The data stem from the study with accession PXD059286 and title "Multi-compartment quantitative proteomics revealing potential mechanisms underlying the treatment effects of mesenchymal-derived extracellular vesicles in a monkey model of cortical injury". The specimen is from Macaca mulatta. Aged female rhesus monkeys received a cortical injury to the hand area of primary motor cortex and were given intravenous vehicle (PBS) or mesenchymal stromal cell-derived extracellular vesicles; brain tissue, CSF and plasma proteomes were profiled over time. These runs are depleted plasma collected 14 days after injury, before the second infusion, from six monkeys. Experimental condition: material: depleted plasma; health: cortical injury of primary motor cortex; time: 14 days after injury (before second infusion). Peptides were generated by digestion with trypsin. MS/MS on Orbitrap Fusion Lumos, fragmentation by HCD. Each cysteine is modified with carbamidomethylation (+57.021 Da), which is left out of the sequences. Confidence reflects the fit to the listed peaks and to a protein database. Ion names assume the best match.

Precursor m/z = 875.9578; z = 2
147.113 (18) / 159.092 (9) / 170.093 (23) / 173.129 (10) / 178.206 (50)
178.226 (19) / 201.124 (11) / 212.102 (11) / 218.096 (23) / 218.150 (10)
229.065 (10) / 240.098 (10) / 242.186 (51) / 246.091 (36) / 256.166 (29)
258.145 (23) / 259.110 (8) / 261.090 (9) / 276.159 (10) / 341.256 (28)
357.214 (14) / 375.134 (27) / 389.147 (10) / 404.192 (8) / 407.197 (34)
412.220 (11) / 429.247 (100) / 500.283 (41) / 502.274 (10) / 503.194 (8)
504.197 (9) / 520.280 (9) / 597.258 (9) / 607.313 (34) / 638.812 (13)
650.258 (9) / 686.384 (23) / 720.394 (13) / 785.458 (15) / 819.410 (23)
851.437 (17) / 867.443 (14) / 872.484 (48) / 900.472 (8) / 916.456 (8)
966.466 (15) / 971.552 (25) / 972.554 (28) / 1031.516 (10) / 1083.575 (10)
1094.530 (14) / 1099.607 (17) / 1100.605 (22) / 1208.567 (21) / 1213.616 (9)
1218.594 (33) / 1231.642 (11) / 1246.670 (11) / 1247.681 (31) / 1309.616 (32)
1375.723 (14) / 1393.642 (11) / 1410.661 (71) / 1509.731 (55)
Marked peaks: 147.113 is y1, 276.159 is y2, 407.197 is y3, 520.280 is y4, 607.313 is y5, 720.394 is y6, 851.437 is y7, 966.466 is y8, 1094.530 is y9, 1208.567 is y10, 1309.616 is y11, 1410.661 is y12, 1509.731 is y13, 819.410 is y14²⁺, 242.186 is b2, 341.256 is b3, 785.458 is b7, 900.472 is b8, 1031.516 is b9, 1231.642 is b11, 258.145 is y2-H2O, 502.274 is y4-H2O, 1393.642 is y12-NH3, 1213.616 is b11-H2O, 867.443 is precursor-NH3²⁺, 173.129 is int VT-CO, 201.124 is int VT, 261.090 is int ME
Proposed sequence: IKVTTNQDMLSIMEK
P(correct): 99%
Modifications: none
Precursor error: +0.3 ppm
Share of listed intensity explained: 43%
Bond coverage: 14 of 14
Measured neutral mass: 1749.901 Da
Order not shown by the fragments: none
Probable co-eluting peptide: NMEQFQVSVSVAPNAK [z=2] - 218.150 is y2, 246.091 is b2, 375.134 is b3, 429.247 is y4, 500.283 is y5, 503.194 is b4, 650.258 is b5, 686.384 is y7, 872.484 is y9, 971.552 is y10, 1099.607 is y11